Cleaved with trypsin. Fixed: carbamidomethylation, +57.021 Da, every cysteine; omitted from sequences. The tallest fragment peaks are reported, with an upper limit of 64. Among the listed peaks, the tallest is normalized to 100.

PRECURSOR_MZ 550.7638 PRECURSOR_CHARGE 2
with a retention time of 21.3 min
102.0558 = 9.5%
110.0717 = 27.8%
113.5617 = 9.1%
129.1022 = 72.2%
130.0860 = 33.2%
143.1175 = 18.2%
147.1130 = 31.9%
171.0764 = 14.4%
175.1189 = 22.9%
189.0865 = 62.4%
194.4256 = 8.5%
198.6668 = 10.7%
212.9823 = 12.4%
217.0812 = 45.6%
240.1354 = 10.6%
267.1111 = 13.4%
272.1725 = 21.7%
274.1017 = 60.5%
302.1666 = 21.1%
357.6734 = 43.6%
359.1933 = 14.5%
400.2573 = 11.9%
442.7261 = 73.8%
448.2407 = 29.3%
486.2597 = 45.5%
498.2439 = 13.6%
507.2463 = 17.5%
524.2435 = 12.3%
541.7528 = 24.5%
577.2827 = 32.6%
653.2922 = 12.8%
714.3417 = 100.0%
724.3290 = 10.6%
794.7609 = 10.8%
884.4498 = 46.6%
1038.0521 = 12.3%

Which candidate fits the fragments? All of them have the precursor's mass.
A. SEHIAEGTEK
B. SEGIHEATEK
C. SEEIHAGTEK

Answer: B (SEGIHEATEK). Number of matched b and y ions: 6 for A, 13 for B and 6 for C.

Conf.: 0.99
Explained peaks: 714.3417 y6+; 442.7261 y8++; 129.1022 y1-H2O+; 189.0865 a2+; 274.1017 b3+; 884.4498 y8+; 217.0812 b2+; 357.6734 y6++; 130.0860 y1-NH3+; 577.2827 y5+; 147.1130 y1+; 448.2407 y4+; 110.0717 imm H; 541.7528 parent-H2O++; 507.2463 y9++; 359.1933 y3-H2O+; 498.2439 y9-H2O++; 267.1111 int HE; 653.2922 b6+; 524.2435 b5+; 724.3290 b7+; 102.0558 imm E